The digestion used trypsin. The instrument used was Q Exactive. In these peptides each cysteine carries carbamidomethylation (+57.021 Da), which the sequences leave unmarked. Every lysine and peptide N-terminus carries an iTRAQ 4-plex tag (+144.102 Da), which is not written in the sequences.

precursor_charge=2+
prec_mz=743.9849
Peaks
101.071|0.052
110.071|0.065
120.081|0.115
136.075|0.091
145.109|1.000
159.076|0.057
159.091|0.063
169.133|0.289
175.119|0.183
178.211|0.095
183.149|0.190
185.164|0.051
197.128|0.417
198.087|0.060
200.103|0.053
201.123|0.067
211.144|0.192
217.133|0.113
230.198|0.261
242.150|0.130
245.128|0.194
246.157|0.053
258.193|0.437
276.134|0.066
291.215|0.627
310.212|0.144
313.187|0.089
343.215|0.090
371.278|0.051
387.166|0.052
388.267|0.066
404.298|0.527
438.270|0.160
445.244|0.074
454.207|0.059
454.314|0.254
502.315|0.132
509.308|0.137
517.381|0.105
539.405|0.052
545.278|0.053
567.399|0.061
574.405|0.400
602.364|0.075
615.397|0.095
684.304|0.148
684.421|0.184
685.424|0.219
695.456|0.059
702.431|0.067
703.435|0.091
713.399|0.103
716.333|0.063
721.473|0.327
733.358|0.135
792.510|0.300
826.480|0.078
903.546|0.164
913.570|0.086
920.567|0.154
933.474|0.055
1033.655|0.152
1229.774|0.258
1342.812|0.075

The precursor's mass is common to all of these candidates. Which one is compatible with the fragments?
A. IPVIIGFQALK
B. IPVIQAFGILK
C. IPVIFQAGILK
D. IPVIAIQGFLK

Choose B, IPVIQAFGILK. How many b and y ions match? 9 for A, 15 for B, 12 for C and 9 for D.

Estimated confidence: 99%
Assignments: 145.109 = tag ion, 291.215 = y1, 404.298 = y2, 258.193 = b1, 197.128 = internal PV, 574.405 = y4, 721.473 = y5, 792.510 = y6, 169.133 = internal PV-CO, 230.198 = a1, 1229.774 = y10, 454.314 = b3, 903.546 = y7-NH3, 438.270 = internal PVIQ, 920.567 = y7, 1033.655 = y8, 310.212 = internal PVI, 509.308 = internal PVIQA, 242.150 = internal IQ, 120.081 = imm(F), 517.381 = y3, 615.397 = y10 2+, 313.187 = internal IQA, 913.570 = b7, 276.134 = internal AFG, 567.399 = b4, 695.456 = b5, 200.103 = internal QA, 539.405 = a4, 101.071 = imm(Q)